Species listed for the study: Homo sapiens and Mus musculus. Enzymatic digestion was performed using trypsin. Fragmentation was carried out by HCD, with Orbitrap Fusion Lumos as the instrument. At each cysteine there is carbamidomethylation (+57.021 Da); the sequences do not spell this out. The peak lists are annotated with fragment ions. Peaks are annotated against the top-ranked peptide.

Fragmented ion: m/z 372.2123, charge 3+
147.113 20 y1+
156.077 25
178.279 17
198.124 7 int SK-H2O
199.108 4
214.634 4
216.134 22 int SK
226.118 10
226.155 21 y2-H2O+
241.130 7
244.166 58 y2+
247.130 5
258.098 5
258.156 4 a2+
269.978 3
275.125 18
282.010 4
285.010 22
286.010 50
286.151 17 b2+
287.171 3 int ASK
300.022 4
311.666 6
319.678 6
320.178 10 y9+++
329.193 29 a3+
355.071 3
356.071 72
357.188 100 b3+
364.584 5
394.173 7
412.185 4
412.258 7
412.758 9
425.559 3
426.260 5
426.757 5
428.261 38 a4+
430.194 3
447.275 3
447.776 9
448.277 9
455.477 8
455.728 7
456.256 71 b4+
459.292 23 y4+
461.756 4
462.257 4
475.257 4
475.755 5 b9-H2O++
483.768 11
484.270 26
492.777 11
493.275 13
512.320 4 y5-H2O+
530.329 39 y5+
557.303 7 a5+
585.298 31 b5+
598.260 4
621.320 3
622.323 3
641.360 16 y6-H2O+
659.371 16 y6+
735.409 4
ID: REAVEASKPK
Chance of being right: 0.99
Lower-ranked matches: none in contention
Chemical formula: C47H83N15O16
Precursor error: +0.8 ppm
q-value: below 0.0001
Neutral mass: 1113.615 Da
Order taken from the database: S7-K8